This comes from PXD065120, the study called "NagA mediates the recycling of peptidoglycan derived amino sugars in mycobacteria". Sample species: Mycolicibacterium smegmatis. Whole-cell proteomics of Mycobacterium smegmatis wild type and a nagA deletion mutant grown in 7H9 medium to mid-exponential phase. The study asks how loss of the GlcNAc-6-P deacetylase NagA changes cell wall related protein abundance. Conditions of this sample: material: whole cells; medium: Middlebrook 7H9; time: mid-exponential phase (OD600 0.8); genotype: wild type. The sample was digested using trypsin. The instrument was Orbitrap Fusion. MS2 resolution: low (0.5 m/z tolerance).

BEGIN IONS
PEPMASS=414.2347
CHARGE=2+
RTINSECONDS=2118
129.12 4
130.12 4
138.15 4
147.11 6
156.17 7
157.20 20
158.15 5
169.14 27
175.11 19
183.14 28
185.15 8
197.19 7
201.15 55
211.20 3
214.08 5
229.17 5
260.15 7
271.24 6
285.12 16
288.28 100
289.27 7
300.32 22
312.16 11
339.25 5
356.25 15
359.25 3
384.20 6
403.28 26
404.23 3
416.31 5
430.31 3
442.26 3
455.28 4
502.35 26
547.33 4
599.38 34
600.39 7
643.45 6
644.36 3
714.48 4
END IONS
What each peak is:
157.20 → y1-H2O
175.11 → y1
201.15 → a2
211.20 → b2-H2O
229.17 → b2
271.24 → y2-NH3
288.28 → y2
300.32 → y5++
403.28 → y3
404.23 → y3 isotope
502.35 → y4
599.38 → y5
600.39 → y5 isotope
First choice: EVPVDLR (0.99)
Error: -0.0 ppm; Backbone bonds with an ion: 5 of 6; Residues the ladder does not order: E1-V2